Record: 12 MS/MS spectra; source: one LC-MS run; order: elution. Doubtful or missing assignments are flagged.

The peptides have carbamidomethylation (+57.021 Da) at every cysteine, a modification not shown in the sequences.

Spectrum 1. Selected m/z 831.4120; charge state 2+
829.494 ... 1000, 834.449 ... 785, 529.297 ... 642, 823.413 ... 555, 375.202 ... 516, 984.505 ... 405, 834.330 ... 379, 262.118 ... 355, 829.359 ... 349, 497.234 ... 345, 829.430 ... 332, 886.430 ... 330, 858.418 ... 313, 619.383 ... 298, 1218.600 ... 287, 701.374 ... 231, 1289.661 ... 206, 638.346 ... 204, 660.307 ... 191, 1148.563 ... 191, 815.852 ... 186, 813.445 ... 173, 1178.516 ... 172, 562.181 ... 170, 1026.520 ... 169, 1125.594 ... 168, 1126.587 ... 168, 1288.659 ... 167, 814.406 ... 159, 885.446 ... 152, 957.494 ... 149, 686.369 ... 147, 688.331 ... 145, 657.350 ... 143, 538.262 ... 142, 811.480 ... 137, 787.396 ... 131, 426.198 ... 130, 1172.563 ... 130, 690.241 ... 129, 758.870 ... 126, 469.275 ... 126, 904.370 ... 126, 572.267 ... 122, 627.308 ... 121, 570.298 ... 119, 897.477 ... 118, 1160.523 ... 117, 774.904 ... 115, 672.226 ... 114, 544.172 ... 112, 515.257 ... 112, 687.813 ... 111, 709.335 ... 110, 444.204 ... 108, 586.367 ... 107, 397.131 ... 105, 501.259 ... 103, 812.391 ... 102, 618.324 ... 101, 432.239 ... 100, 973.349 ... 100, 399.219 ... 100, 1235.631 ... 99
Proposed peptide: ESVQAYVNNQPPSTK
Confidence: 90%
Bonds covered: 6 of 14
Peaks accounted for:
b4-H2O: 426.198
y4: 432.239
b4: 444.204
b5-H2O: 497.234
y5: 529.297
y6: 657.350
y8: 885.446
y9: 984.505
y11: 1218.600

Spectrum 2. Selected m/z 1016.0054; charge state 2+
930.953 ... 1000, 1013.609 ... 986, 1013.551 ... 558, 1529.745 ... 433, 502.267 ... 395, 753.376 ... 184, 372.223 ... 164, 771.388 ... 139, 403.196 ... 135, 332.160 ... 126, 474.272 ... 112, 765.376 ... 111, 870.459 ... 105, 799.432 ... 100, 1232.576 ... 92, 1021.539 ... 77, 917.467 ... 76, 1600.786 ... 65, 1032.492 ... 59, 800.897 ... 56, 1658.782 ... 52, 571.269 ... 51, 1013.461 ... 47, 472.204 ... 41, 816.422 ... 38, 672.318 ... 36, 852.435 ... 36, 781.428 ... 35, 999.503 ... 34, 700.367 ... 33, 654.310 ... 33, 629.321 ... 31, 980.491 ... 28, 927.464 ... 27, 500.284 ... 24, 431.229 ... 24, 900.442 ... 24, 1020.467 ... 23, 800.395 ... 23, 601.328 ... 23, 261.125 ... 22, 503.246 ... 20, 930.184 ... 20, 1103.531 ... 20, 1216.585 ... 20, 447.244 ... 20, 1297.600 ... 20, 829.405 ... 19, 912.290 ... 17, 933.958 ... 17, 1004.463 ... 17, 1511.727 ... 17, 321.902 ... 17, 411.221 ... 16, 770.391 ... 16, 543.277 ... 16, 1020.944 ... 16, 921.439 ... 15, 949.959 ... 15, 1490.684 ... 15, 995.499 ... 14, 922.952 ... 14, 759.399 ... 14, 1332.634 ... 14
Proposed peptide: AVPYAPTVEADTGTGTQPAGK
Confidence: 99%
Bonds covered: 14 of 20
Peaks accounted for:
internal PY: 261.125
internal PYA: 332.160
y4: 372.223
b4: 431.229
a5: 474.272
y5: 500.284
b5: 502.267
y6: 601.328
b7: 700.367
y8: 759.399
y16²⁺: 765.376
b8-H2O: 781.428
b8: 799.432
y17²⁺: 800.897
y9: 816.422
y10-NH3: 900.442
y10: 917.467
y19²⁺: 930.953
y20²⁺: 980.491
b10: 999.503
y11: 1032.492
y12: 1103.531
y13: 1232.576
y16-H2O: 1511.727
y16: 1529.745
y17: 1600.786

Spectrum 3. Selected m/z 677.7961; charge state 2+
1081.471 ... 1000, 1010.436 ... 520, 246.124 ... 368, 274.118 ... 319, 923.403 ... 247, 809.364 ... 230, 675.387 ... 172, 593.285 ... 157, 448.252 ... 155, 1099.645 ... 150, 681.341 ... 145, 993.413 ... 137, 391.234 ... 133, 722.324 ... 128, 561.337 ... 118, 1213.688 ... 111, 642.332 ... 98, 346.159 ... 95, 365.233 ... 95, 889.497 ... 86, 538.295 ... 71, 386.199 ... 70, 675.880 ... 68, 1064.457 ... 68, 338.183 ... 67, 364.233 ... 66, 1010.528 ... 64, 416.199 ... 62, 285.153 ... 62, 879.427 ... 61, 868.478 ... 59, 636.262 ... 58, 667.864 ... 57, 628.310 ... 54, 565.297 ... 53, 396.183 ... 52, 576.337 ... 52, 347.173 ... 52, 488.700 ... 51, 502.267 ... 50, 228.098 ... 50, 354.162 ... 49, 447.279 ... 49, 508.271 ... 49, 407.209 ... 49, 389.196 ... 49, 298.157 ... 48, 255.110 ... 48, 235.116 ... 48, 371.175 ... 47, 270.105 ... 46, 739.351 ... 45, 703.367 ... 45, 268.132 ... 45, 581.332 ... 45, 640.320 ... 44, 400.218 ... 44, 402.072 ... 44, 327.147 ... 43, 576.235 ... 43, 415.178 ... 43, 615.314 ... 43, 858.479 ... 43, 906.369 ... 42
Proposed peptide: SWASNSEWTMR
Confidence: 99%
Bonds covered: 7 of 10
Peaks accounted for:
a2: 246.124
b2: 274.118
b3-H2O: 327.147
y3-H2O: 389.196
y6-H2O²⁺: 396.183
y3: 407.209
y4: 593.285
y5: 722.324
y6: 809.364
y7-NH3: 906.369
y7: 923.403
y8-NH3: 993.413
y8: 1010.436
y9-NH3: 1064.457
y9: 1081.471

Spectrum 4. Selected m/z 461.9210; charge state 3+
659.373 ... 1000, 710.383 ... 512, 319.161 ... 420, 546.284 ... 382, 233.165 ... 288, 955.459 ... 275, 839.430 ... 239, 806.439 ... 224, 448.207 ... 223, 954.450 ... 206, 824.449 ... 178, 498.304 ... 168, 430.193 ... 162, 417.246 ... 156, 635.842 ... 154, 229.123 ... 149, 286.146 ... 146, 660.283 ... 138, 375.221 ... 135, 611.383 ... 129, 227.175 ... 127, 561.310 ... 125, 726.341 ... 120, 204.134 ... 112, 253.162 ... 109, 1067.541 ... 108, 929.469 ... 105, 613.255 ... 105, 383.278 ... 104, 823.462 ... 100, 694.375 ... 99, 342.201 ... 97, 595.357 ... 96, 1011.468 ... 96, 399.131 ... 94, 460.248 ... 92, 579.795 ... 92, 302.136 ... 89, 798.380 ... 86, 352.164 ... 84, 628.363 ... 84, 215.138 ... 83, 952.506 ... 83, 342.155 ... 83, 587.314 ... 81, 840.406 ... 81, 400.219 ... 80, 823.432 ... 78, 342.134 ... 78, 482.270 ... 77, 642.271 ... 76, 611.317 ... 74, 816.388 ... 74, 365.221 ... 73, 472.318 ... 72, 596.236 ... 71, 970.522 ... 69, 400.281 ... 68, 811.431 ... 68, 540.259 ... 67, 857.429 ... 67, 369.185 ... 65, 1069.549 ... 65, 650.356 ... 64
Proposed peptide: DLLVPASQSASAPK
Confidence: 60%
Peaks accounted for:
b3: 342.201
b8-H2O: 806.439
b8: 824.449
b11: 1069.549

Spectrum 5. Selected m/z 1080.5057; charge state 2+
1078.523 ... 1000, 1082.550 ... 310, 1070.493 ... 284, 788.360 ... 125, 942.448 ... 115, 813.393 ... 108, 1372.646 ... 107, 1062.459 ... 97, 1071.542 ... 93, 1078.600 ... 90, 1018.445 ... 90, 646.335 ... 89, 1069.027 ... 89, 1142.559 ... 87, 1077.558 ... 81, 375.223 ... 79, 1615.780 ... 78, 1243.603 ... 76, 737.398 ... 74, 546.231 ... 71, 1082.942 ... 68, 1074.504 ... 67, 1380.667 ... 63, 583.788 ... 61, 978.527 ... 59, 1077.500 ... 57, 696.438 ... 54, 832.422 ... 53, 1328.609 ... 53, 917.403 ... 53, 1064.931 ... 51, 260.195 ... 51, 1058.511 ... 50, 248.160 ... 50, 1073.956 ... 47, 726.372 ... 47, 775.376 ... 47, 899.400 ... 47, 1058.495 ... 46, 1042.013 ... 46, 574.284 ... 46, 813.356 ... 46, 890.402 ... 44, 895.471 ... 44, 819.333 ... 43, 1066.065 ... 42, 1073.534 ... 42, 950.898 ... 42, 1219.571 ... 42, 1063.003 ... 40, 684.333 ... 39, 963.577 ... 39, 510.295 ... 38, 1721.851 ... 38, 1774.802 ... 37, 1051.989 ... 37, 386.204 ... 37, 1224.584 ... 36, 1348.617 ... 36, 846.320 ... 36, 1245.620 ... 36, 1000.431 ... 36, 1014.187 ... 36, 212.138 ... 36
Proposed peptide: GLSQCLEETSLESSEYVTK
Confidence: 99%
Bonds covered: 11 of 18
Peaks accounted for:
y2: 248.160
b4: 386.204
y4: 510.295
b5: 546.231
y6: 726.372
b7: 788.360
y7: 813.393
b8-H2O: 899.400
b8: 917.403
y8: 942.448
b9-H2O: 1000.431
b9: 1018.445
y18²⁺: 1051.989
y10: 1142.559
y11: 1243.603
y12: 1372.646
y15: 1774.802

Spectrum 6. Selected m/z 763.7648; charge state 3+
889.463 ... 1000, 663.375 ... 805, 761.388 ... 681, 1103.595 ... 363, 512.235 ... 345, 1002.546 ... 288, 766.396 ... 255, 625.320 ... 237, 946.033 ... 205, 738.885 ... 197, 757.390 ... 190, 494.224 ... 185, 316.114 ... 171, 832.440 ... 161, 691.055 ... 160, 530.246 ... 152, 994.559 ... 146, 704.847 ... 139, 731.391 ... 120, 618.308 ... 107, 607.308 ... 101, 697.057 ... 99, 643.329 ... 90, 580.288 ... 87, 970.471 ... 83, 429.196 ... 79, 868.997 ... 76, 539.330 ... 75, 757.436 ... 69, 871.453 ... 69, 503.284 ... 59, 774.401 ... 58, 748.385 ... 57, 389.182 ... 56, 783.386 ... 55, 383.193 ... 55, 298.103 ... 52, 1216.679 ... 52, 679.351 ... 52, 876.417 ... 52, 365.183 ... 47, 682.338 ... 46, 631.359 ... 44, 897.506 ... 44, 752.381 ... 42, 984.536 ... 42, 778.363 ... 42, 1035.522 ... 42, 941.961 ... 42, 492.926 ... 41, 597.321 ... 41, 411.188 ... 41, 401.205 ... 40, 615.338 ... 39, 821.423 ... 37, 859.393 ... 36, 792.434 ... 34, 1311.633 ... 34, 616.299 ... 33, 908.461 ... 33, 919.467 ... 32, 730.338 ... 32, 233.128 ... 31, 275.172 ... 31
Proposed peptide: LSTPPGPPVFNTPVKPAAVPFR
Confidence: 90%
Bonds covered: 6 of 21
Peaks accounted for:
y19³⁺: 663.375
y20³⁺: 697.057
y7: 757.436
y16²⁺: 868.997
y17²⁺: 897.506
y18²⁺: 946.033
y19²⁺: 994.559

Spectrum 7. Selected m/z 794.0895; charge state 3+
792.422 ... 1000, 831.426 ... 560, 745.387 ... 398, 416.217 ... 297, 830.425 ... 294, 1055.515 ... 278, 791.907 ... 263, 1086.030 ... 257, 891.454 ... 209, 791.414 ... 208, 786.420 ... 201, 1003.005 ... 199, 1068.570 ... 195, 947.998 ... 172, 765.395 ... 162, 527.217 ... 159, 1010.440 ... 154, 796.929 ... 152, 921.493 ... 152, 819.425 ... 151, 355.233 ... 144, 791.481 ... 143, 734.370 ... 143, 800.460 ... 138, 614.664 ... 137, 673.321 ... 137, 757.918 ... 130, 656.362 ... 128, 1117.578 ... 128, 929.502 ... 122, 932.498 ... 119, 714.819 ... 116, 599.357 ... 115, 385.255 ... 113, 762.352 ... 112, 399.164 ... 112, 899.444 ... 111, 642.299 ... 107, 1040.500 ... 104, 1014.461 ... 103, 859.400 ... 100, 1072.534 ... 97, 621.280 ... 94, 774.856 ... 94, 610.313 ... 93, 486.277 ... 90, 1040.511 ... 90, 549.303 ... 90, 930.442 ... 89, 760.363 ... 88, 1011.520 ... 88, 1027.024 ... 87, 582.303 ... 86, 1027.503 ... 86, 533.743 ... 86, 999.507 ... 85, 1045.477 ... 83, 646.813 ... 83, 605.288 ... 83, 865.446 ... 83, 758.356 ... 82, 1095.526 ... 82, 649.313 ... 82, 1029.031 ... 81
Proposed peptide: MILQLGVKPSWFNTSSTTLEK
Confidence: 90%
Bonds covered: 6 of 20
Peaks accounted for:
b4: 486.277
b5: 599.357
b13²⁺: 757.918
y7: 765.395
y16²⁺: 891.454
y17²⁺: 947.998
y19²⁺: 1068.570
b20²⁺: 1117.578

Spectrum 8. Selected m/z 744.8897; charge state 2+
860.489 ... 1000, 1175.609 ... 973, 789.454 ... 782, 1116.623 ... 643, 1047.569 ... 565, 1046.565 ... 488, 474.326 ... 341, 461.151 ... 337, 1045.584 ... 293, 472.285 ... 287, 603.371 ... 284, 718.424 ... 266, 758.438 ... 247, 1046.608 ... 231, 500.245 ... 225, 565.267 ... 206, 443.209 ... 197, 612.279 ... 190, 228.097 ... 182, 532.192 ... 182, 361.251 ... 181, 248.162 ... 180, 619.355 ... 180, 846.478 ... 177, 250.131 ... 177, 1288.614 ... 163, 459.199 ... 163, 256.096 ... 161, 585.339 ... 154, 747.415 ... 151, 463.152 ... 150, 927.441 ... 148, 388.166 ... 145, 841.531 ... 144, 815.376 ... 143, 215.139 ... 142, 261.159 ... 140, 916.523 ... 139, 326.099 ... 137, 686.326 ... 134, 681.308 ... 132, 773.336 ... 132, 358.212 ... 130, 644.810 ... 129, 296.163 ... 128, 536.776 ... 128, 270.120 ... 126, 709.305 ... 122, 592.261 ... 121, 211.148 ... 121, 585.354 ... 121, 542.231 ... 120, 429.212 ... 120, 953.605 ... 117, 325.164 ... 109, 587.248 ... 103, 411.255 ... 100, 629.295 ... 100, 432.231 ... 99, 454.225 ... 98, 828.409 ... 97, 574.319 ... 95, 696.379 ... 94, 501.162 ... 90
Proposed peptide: EAIEWAWELLTK
Confidence: 99%
Bonds covered: 8 of 11
Peaks accounted for:
y2: 248.162
b3-H2O: 296.163
y3: 361.251
internal IEW: 429.212
b4: 443.209
y4: 474.326
y5-H2O: 585.354
y5: 603.371
b5: 629.295
y6: 789.454
y7: 860.489
y8: 1046.565
y8 13C: 1047.569
y9: 1175.609

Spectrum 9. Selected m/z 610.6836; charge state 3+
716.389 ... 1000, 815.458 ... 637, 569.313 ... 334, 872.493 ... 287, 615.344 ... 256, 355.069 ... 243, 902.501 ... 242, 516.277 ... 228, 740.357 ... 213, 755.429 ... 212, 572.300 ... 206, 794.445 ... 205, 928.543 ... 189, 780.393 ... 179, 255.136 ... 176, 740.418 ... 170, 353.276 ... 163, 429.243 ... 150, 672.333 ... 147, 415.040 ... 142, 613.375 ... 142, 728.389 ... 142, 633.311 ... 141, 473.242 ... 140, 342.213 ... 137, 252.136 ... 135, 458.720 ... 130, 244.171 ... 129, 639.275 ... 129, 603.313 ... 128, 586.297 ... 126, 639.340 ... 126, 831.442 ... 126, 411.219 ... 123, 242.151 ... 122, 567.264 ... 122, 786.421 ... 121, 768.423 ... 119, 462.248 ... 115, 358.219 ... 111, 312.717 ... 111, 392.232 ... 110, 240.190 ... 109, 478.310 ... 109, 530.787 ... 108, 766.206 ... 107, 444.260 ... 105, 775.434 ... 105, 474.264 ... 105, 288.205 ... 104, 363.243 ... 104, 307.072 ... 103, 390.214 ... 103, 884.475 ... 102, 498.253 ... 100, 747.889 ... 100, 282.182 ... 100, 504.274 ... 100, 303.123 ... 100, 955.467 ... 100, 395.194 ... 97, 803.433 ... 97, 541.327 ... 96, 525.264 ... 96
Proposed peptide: VLSIVENFLVTVSNAPK
Confidence: 90%
Bonds covered: 7 of 16
Peaks accounted for:
b3-H2O: 282.182
y4: 429.243
y5: 516.277
y6: 615.344
y7: 716.389
b7: 755.429
y8: 815.458
b8-H2O: 884.475
b8: 902.501
y9: 928.543

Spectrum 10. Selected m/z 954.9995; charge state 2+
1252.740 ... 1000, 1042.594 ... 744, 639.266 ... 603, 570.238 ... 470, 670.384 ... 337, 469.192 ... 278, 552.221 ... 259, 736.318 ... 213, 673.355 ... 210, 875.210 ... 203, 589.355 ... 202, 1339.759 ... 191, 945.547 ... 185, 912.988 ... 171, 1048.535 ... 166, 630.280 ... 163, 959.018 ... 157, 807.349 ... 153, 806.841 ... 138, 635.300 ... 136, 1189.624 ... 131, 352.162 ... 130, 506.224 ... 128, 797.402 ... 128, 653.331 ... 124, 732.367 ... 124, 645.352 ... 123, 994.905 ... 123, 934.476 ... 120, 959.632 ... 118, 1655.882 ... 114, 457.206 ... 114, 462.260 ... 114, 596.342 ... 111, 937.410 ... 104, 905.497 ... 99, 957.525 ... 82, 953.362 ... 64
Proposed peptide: [Gln->pyro-Glu]-QEDLTSPLPGWIIESLK
Confidence: 90%
Bonds covered: 5 of 16
Protein match: F17A17.37 protein (ATHA2-1, Q9SFB1)
Peaks accounted for:
b4: 469.192
b5: 570.238
y5: 589.355
b6-H2O: 639.266
y12²⁺: 670.384
b7-H2O: 736.318
y8: 945.547
y9: 1042.594
y12: 1339.759

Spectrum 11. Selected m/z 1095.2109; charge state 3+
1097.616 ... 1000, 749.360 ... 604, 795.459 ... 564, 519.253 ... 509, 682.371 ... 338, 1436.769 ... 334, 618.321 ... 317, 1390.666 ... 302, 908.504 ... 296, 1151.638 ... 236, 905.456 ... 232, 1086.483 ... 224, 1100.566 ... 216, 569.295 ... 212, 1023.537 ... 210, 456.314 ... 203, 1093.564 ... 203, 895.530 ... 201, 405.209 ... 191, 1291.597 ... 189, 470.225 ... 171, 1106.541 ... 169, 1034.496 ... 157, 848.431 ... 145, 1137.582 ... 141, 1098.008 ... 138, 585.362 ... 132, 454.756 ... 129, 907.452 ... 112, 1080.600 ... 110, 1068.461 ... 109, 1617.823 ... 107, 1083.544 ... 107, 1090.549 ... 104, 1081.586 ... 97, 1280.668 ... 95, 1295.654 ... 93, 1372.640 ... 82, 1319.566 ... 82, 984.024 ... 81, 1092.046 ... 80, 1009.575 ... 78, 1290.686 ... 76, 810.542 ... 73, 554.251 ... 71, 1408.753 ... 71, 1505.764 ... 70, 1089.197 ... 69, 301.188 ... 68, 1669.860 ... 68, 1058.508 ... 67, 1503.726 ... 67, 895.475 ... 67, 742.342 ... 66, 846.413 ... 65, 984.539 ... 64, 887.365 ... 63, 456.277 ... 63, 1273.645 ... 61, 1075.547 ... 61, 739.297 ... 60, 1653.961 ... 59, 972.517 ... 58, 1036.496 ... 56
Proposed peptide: MDYLSEFTVTMPILSFIGTNDPPEEPIVK
Confidence: 90%
Bonds covered: 8 of 28
Peaks accounted for:
y8²⁺: 454.756
y4: 456.314
y10²⁺: 569.295
y5: 585.362
b6: 739.297
y8: 908.504
y9: 1023.537
b9: 1086.483
y10: 1137.582
y12: 1295.654

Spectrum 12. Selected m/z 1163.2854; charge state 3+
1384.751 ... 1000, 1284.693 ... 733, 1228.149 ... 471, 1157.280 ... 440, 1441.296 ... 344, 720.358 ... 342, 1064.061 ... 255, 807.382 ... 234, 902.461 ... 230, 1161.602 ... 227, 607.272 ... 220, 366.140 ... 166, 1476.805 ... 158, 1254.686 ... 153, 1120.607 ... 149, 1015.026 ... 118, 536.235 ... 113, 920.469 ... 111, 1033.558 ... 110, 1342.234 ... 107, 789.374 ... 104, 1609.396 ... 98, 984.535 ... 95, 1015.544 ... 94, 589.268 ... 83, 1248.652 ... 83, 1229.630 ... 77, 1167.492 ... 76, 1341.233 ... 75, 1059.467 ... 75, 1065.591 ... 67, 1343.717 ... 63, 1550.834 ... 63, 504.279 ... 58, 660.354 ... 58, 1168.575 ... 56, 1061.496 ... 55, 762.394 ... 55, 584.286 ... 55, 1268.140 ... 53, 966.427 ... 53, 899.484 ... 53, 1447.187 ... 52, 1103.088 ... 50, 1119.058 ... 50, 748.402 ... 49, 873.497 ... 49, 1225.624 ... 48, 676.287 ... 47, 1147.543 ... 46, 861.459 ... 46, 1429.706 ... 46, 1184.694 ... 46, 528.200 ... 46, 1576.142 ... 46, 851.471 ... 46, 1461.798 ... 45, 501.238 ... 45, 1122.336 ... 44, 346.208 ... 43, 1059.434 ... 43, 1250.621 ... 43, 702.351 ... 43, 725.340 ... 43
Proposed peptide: TATDFAISLLQSLVTEESSVISELHSLVDALAK
Confidence: 90%
Bonds covered: 9 of 32
Peaks accounted for:
b5: 536.235
b6-H2O: 589.268
b6: 607.272
b7-H2O: 702.351
b7: 720.358
b8-H2O: 789.374
b8: 807.382
y17²⁺: 899.484
b9-H2O: 902.461
b9: 920.469
b10-H2O: 1015.544
b10: 1033.558
y20²⁺: 1064.061
y21²⁺: 1120.607
parent-H2O³⁺: 1157.280
y23²⁺: 1228.149
b12: 1248.652
y24²⁺: 1284.693
y25²⁺: 1341.233
b13-H2O: 1343.717
y26²⁺: 1384.751
y27²⁺: 1441.296
y28²⁺: 1476.805

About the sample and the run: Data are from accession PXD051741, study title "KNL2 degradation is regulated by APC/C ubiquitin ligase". Material from Arabidopsis thaliana was analysed. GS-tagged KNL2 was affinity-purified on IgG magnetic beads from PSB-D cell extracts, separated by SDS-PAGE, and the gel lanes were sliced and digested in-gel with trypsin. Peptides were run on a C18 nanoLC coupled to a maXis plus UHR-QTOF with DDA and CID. Sample details: extract: IgG bead affinity purification, in-gel tryptic digest. Proteins were proteolysed with trypsin. Spectra were acquired on maXis.